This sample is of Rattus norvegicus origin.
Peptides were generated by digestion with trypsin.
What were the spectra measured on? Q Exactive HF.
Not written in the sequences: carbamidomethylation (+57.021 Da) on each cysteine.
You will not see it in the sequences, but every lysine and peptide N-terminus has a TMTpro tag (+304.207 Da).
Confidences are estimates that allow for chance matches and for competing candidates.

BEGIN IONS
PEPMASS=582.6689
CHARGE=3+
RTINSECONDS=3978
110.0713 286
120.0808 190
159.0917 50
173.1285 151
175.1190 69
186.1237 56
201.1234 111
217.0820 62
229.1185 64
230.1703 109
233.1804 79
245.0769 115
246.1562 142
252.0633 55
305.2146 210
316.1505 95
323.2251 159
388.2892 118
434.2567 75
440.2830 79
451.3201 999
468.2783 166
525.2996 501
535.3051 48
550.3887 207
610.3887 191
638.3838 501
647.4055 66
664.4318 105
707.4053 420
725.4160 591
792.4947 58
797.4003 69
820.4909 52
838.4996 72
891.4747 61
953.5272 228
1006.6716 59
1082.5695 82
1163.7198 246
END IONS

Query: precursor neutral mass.
Take the m/z, subtract 1.00728, multiply what remains by 3, and you get 1744.985 Da.

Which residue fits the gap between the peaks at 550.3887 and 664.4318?
With a residue mass of 114.0429, asparagine (N) matches the gap of 114.0431.

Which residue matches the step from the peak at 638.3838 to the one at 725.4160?
The spacing of 87.0322 matches serine (S), whose residue mass is 87.0320.

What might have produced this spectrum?
YGISLDENVK
Probability correct: 99%
Lower-ranked matches: none found

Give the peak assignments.
y1 451.3201; y2 550.3887; y3 664.4318; b1 468.2783; b2 525.2996; b3 638.3838; b4 725.4160; b5 838.4996; b6 953.5272; b7 1082.5695; y3-NH3 647.4055; y5-NH3 891.4747; b4-H2O 707.4053; b5-H2O 820.4909; a1 440.2830; a3 610.3887; int. IS-CO 173.1285; int. IS 201.1234; int. DE-CO 217.0820; int. LD 229.1185; int. DE 245.0769; int. SLD 316.1505; intact tag 305.2146

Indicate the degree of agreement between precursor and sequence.
The expected m/z is 582.6692, making the error -0.4 ppm.

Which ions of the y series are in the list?
y1, y2 and y3.

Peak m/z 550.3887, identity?
The signal at m/z 550.3887 is annotated y2: the last 2 residues (VK), charge 1+.

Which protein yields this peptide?
Ryanodine receptor 3 (Ryr3, A0ABK0LPH6), residues 2646 to 2655; number of other genes with the same peptide: 1.